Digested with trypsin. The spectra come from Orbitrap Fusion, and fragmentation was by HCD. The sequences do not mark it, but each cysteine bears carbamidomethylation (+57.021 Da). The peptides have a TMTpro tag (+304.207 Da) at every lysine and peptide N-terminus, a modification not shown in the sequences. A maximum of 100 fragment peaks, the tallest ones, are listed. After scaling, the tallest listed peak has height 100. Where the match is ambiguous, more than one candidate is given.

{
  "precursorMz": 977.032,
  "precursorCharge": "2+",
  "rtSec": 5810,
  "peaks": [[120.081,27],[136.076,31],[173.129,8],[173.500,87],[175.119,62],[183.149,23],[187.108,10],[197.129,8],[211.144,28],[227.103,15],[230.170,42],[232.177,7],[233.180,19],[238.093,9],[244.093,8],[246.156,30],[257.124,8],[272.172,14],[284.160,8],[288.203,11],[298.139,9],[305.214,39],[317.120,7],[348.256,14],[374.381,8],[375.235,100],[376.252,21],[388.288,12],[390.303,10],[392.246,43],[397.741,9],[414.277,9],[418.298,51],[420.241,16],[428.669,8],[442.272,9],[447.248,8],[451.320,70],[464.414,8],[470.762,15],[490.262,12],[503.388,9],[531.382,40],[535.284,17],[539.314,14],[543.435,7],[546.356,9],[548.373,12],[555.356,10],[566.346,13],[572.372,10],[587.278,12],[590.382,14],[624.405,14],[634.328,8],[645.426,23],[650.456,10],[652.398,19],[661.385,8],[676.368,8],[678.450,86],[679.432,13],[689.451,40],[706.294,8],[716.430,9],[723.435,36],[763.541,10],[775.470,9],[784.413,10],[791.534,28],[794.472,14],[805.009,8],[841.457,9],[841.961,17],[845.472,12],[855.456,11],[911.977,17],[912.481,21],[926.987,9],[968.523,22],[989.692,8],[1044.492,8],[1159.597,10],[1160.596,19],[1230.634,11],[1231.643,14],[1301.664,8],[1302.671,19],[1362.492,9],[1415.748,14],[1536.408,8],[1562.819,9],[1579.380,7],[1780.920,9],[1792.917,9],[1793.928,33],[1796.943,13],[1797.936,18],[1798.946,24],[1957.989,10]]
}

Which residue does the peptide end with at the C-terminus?
R, that is, arginine.

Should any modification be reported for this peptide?
No modifications to list.

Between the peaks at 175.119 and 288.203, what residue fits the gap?
The observed gap, 113.084, agrees with the residue mass of leucine or isoleucine (L/I), 113.084.

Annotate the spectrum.
375.24 (y3), 175.12 (y1), 392.25 (b1), 305.21 (tag ion), 723.44 (b4), 120.08 (imm(F)), 968.52 (precursor-NH3++), 652.40 (b3), 794.47 (b5), 539.31 (b2), 624.41 (a3), 1231.64 (y11 isotope), 845.47 (y7), 490.26 (y4), 1230.63 (y11), 288.20 (y2), 1159.60 (y10), 716.43 (y6), 257.12 (int. AAN), 1301.66 (y12)

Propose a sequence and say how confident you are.
SFLAAANEEILDSLR [high]